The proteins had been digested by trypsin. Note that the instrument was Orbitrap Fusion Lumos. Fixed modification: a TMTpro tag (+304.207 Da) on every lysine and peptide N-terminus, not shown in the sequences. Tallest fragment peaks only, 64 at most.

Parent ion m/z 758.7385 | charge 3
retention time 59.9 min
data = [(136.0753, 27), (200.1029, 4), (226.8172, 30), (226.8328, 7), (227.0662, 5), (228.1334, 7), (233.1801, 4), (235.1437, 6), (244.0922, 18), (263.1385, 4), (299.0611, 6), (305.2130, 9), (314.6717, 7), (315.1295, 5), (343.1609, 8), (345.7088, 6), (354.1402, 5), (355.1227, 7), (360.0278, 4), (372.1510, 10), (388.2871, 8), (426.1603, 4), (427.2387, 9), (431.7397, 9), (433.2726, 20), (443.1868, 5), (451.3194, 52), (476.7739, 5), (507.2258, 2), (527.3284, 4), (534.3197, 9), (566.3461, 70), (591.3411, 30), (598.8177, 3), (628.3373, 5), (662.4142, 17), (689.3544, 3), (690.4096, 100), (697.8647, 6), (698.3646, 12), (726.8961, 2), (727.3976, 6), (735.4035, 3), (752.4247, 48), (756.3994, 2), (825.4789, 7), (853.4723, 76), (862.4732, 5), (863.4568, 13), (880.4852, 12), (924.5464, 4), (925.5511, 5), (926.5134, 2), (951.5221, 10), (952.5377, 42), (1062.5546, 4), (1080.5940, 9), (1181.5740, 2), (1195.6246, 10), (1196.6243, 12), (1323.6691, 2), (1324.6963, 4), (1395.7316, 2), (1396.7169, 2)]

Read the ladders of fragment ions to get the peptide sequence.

For the precursor at m/z 758.7385 in charge state 3+, the neutral mass is 2273.194 Da.

y-ion series, C-terminus onward, starting at 19.018 (water plus a proton):
y1 451.3194: +432.3016 = K(+304.21)
y2 566.3461: +115.0267 = D
y3 752.4247: +186.0786 = W
y4 880.4852: +128.0605 = Q
y5 951.5221: +71.0369 = A
Step from the last y ion to MH+: 1322.68 = a stretch that the mass alone does not identify

From a start of one proton (1.007), the b ions read from the N-terminal end:
b1 433.2726: +432.2653 = Q with the terminal +304.21
b2 534.3197: +101.0471 = T
b3 591.3411: +57.0214 = G
b4 690.4096: +99.0685 = V
b5 853.4723: +163.0627 = Y
b6 952.5377: +99.0654 = V
b7 1080.5940: +128.0563 = Q
b8 1195.6246: +115.0306 = D

b 1195.6246 plus y 951.5221 differs from the neutral mass plus two protons by 128.06 = Q

With a calculated mass of 2273.194 Da, QTGVYVQDQAQWDK is the matched peptide.

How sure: 99%
Assigned peaks: y1 (451.32), y2 (566.35), y3 (752.42), y4 (880.49), y5 (951.52), b1 (433.27), b2 (534.32), b3 (591.34), b4 (690.41), b5 (853.47), b6 (952.54), b7 (1080.59), b8 (1195.62), y3-NH3 (735.40), y4-H2O (862.47), y4-NH3 (863.46), y4-H2O++ (431.74), y6-NH3 (1062.55), a4 (662.41), a5 (825.48), a6 (924.55), int(QA) (200.10), int(VQ) (228.13), int(VY-CO) (235.14), int(QD) (244.09), int(VY) (263.14), int(DQA) (315.13), int(VQD) (343.16), int(QDQ) (372.15), int(QDQA) (443.19), immonium Y (136.08), tag ion (305.21), a6 isotope (925.55), b8 isotope (1196.62)